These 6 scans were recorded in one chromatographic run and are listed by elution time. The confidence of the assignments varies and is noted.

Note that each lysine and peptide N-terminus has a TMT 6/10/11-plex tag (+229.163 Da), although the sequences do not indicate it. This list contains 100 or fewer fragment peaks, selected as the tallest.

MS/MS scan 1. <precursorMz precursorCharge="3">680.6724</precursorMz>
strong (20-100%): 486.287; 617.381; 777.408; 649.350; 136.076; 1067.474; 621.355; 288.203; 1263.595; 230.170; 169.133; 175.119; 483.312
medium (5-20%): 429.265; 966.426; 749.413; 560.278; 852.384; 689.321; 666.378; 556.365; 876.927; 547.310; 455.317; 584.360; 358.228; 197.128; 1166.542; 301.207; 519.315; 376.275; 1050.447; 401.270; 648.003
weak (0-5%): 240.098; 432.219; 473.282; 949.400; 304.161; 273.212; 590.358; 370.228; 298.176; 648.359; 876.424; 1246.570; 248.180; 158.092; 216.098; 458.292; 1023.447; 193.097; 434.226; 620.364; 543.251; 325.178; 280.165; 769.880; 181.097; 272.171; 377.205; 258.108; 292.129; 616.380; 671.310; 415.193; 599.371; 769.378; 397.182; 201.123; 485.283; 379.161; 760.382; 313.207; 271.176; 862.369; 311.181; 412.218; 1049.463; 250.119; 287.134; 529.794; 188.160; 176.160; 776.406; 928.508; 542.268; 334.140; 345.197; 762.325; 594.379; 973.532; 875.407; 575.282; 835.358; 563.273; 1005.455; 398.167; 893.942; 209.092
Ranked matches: {"AGAGYQPVTNYEQQER": "almost certain, 99%"}
PTMs: only the fixed ones
Backbone bonds with an ion: 15 of 15
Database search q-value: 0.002
Ion assignments:
136.076,imm. Y
158.092,y1-NH3
169.133,int(PV-CO)
175.119,y1
197.128,int(PV)
201.123,int(VT)
216.098,int(TN)
230.170,cleaved tag
240.098,int(EQ-H2O)
258.108,int(EQ)
273.212,a1
280.165,int(PVT-H2O)
287.134,y2-NH3
292.129,int(YQ)
298.176,int(PVT)
301.207,b1
304.161,y2
358.228,b2
379.161,int(TNY)
401.270,a3
412.218,int(PVTN)
415.193,y3-NH3
429.265,b3
432.219,y3
458.292,a4
486.287,b4
542.268,y4-H2O
543.251,y4-NH3
560.278,y4
575.282,int(PVTNY)
621.355,a5
649.350,b5
671.310,y5-H2O
689.321,y5
749.413,a6
760.382,b6-NH3
777.408,b6
835.358,y6-NH3
852.384,y6
949.400,y7-NH3
966.426,y7
973.532,b8
1049.463,y8-H2O
1050.447,y8-NH3
1067.474,y8
1166.542,y9
1246.570,y10-NH3
1263.595,y10

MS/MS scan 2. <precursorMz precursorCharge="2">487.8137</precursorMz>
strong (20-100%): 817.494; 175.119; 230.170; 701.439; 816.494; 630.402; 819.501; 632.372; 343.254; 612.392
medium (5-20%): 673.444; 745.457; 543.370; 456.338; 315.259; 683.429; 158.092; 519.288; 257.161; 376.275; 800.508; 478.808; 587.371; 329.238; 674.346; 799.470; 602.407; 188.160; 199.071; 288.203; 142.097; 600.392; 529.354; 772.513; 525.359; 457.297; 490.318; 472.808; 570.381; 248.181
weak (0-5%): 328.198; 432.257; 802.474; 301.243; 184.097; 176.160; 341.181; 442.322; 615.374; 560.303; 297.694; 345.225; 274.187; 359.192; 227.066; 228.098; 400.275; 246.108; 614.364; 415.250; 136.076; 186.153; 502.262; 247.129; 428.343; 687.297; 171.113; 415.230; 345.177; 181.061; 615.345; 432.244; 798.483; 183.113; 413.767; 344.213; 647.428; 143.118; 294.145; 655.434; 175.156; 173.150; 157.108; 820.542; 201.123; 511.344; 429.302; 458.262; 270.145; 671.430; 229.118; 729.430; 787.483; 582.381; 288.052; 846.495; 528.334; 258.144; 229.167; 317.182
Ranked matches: {"LLSSAVR": "more likely than not, 75%", "LISSAVR": "less likely, 20%"}
Ion assignments for the leading candidate:
143.118,int(AV-CO)
157.108,y1-H2O
158.092,y1-NH3
171.113,int(AV)
175.119,y1
183.113,int(LS-H2O)
201.123,int(LS)
228.098,int(SSA-H2O)
230.170,cleaved tag
246.108,int(SSA)
257.161,y2-NH3
258.144,int(SAV)
274.187,y2
315.259,a1
328.198,y3-NH3
343.254,b1
345.177,int(SSAV)
345.225,y3
359.192,int(LSSA)
415.230,y4-NH3
428.343,a2
432.257,y4
456.338,b2
478.808,precursor-H2O(2+)
502.262,y5-NH3
519.288,y5
525.359,b3-H2O
543.370,b3
602.407,a4
612.392,b4-H2O
614.364,y6-H2O
615.345,y6-NH3
630.402,b4
632.372,y6
673.444,a5
683.429,b5-H2O
701.439,b5
772.513,a6
800.508,b6

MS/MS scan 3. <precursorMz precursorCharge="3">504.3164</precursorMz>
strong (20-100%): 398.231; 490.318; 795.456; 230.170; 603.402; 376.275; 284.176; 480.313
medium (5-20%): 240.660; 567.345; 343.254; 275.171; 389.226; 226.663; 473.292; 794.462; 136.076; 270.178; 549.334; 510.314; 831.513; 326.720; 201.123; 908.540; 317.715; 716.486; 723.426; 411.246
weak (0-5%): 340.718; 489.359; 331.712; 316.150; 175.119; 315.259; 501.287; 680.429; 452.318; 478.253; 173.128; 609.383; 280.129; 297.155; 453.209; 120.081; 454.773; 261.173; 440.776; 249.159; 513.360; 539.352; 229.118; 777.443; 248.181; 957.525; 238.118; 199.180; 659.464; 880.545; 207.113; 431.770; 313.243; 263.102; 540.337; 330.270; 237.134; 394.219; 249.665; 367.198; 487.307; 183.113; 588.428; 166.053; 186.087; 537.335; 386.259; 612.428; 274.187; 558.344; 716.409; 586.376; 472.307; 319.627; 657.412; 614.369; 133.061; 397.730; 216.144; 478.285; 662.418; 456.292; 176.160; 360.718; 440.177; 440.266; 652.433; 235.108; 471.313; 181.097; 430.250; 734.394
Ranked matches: {"LHSLDLINK": "almost certain, 99%"}
PTMs: only the fixed ones
Backbone bonds with an ion: 8 of 8
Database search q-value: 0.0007
Ion assignments:
173.128,int(SL-CO)
183.113,int(SL-H2O)
201.123,int(SL)
229.118,int(LD)
230.170,cleaved tag
240.660,b2(2+)
275.171,b3-H2O(2+)
284.176,b3(2+)
315.259,a1
316.150,int(SLD)
331.712,b4-H2O(2+)
340.718,b4(2+)
343.254,b1
376.275,y1
389.226,b5-H2O(2+)
398.231,b5(2+)
452.318,a2
453.209,int(HSLD)
454.773,b6(2+)
472.307,y2-H2O
473.292,y2-NH3
480.313,b2
490.318,y2
539.352,a3
549.334,b3-H2O
567.345,b3
586.376,y3-NH3
603.402,y3
652.433,a4
662.418,b4-H2O
680.429,b4
716.486,y4
777.443,b5-H2O
795.456,b5
831.513,y5
880.545,a6
908.540,b6

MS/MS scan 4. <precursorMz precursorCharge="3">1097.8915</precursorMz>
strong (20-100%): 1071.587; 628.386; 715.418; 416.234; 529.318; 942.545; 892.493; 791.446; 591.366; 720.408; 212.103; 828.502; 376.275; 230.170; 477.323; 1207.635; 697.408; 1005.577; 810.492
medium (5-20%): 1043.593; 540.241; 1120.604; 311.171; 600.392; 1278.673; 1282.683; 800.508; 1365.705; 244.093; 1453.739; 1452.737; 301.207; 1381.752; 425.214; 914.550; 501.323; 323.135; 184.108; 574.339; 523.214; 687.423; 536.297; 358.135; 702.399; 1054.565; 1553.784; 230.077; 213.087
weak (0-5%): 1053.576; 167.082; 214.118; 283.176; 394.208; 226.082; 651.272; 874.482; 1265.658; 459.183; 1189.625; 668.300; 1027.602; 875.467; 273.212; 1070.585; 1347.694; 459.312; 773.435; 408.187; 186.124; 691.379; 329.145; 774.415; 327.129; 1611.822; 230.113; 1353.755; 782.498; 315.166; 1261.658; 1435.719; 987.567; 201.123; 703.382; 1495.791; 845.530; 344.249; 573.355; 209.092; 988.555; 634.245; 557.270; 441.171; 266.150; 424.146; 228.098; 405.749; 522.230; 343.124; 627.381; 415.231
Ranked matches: {"ADLVSLNEPNVNDQTSSASDLTAENTK": "almost certain, 99%"}
PTMs: only the fixed ones
Backbone bonds with an ion: 24 of 26
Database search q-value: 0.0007
Ion assignments:
184.108,int(PN-CO)
186.124,int(NV-CO)
201.123,int(SL)
212.103,int(PN)
214.118,int(NV)
226.082,int(NE-H2O)
230.077,int(ND)
230.113,int(QT)
230.170,cleaved tag
244.093,int(NE)
273.212,a1
301.207,b1
311.171,int(PNV)
315.166,int(SLN)
329.145,int(VND)
358.135,int(NDQ)
376.275,y1
416.234,b2
425.214,int(PNVN)
459.183,int(NDQT)
459.312,y2-H2O
477.323,y2
501.323,a3
529.318,b3
540.241,int(PNVND)
573.355,y3-H2O
574.339,y3-NH3
591.366,y3
600.392,a4
628.386,b4
668.300,int(PNVNDQ)
687.423,a5
697.408,b5-H2O
702.399,y4-H2O
703.382,y4-NH3
715.418,b5
720.408,y4
773.435,y5-H2O
774.415,y5-NH3
791.446,y5
800.508,a6
810.492,b6-H2O
828.502,b6
874.482,y6-H2O
875.467,y6-NH3
892.493,y6
914.550,a7
942.545,b7
987.567,y7-H2O
988.555,y7-NH3
1005.577,y7
1043.593,a8
1053.576,b8-H2O
1054.565,b8-NH3
1071.587,b8
1120.604,y8
1189.625,y9-H2O
1207.635,y9
1265.658,b10-NH3
1278.673,y10
1282.683,b10
1347.694,y11-H2O
1353.755,a11
1365.705,y11
1381.752,b11
1435.719,y12-NH3
1452.737,y12
1453.739,y12+i
1495.791,b12
1553.784,y13

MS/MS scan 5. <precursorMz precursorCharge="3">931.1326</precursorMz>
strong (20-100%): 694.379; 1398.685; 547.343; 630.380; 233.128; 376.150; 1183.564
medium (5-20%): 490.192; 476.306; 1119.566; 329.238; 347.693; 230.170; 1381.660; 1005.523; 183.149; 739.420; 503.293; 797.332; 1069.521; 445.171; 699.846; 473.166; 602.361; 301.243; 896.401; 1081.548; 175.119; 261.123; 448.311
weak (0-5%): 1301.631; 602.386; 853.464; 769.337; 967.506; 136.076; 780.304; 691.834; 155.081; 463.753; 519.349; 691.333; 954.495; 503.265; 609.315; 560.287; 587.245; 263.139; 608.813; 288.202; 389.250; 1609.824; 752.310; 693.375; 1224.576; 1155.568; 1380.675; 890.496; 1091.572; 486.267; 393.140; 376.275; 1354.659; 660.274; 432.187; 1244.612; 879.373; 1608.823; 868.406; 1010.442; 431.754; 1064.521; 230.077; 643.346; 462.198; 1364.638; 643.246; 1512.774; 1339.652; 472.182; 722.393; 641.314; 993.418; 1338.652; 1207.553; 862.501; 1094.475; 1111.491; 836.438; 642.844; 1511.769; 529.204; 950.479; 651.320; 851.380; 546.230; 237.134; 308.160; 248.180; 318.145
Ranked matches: {"VFAM(ox)PYDNPIPGYNNNHVNTLR": "almost certain, 99%"}
PTMs: oxidation on M4
Backbone bonds with an ion: 20 of 21
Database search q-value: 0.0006
Ion assignments:
136.076,imm. Y
155.081,int(PG)
175.119,y1
230.077,int(DN)
230.170,cleaved tag
233.128,int(PY-CO)
237.134,int(HV)
261.123,int(PY)
288.202,y2
301.243,a1
318.145,int(PGY)
329.238,b1
376.150,int(PYD)
389.250,y3
393.140,int(YDN)
432.187,int(PGYN)
448.311,a2
476.306,b2
486.267,y4-NH3
490.192,int(PYDN)
503.293,y4
519.349,a3
546.230,int(PGYNN)
547.343,b3
587.245,int(PYDNP)
602.361,y5
630.380,b4-CH4SO
651.320,y11(2+)
660.274,int(PGYNNN)
691.333,y12-NH3(2+)
691.834,y12-NH3(2+)+i
694.379,b4
699.846,y12(2+)
722.393,y6-NH3
739.420,y6
836.438,y7-NH3
853.464,y7
890.496,b6-CH4SO
950.479,y8-NH3
954.495,b6
967.506,y8
1005.523,b7-CH4SO
1064.521,y9-NH3
1069.521,b7
1081.548,y9
1119.566,b8-CH4SO
1155.568,a8
1183.564,b8
1244.612,y10
1301.631,y11
1380.675,y12-H2O
1381.660,y12-NH3
1398.685,y12
1511.769,y13
1512.774,y13+i
1608.823,y14
1609.824,y14+i

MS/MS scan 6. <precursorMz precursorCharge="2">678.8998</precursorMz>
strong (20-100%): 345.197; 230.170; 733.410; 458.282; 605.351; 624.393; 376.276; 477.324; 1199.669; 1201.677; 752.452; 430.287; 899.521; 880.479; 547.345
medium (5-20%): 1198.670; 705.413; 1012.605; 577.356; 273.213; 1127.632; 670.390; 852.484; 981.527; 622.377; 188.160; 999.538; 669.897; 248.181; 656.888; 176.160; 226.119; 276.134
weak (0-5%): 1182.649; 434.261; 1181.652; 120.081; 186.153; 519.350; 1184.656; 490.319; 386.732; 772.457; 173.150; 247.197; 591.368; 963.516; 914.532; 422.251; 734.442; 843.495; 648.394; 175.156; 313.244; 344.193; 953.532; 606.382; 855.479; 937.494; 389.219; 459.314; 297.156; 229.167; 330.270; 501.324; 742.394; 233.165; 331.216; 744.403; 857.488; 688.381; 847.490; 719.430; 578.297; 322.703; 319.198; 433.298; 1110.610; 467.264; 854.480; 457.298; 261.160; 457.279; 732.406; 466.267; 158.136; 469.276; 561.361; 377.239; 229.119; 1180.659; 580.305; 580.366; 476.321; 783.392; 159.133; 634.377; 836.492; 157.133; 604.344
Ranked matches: {"DLFQFTK": "almost certain, 99%"}
PTMs: only the fixed ones
Backbone bonds with an ion: 6 of 6
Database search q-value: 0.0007
Ion assignments:
120.081,imm. F
230.170,cleaved tag
233.165,int(LF-CO)
261.160,int(LF)
276.134,int(FQ)
345.197,b1
376.276,y1
389.219,int(LFQ)
430.287,a2
458.282,b2
459.314,y2-H2O
477.324,y2
577.356,a3
605.351,b3
606.382,y3-H2O
624.393,y3
669.897,precursor-H2O(2+)
670.390,precursor-NH3(2+)
733.410,b4
734.442,y4-H2O
752.452,y4
852.484,a5
880.479,b5
899.521,y5
953.532,a6
963.516,b6-H2O
981.527,b6
1012.605,y6
Probably mixed in: FGIPQAAIDSVNTNK (3+), giving b2 434.261, y2 490.319, b3 547.345, y3 591.368, y4 705.413, b5 772.457, b6 843.495, b7 914.532

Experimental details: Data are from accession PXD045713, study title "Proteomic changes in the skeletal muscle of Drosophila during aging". The sample was obtained from Drosophila melanogaster. Thoraces (50 per sample) homogenised in 8 M urea, LysC/trypsin digestion, TMT 10-plex labelling, pooled, basic pH reverse-phase fractionation, acidic pH C18 nanoLC-MS/MS on Orbitrap Fusion, data-dependent HCD. Enzyme used for proteolysis: trypsin. Precursors were fragmented using HCD; instrument: Orbitrap Fusion.